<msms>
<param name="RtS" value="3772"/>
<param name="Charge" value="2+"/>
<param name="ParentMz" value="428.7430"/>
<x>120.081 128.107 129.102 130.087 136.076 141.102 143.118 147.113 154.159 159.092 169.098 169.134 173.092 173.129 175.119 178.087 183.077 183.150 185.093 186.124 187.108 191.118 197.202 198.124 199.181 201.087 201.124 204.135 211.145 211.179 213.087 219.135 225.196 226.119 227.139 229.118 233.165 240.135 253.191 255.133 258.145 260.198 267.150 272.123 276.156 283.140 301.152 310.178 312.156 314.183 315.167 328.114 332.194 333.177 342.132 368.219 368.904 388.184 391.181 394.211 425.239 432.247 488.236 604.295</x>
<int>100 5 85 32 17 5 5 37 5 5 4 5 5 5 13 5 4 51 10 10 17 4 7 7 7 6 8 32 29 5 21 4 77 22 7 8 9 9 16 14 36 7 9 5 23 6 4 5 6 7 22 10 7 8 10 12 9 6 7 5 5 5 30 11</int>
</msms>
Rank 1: (+26)-LLGDVEGK, 0.90
PTMs: an acetaldehyde adduct on the N-terminus; Error: +1.5 ppm; Share of listed intensity explained: 37%; Cleavages seen: 5 of 7; Protein: ribose-phosphate diphosphokinase (prs, Q73J53); Position in protein: 291-298; Species: Treponema denticola
Matched peaks:
147.113 y1
204.135 y2
333.177 y3
432.247 y4
604.295 y6
253.191 b2
425.239 b4
129.102 y1-H2O
130.087 y1-NH3
186.124 y2-H2O
187.108 y2-NH3
315.167 y3-H2O
225.196 a2
272.123 internal GDV

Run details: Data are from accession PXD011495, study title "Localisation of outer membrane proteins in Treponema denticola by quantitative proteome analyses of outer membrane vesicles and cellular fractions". Organism of origin: Treponema denticola ATCC 35405. The sample: strain: ATCC 35405. The protein sample was treated with trypsin for digestion. Instrument = Q Exactive; fragmentation = HCD.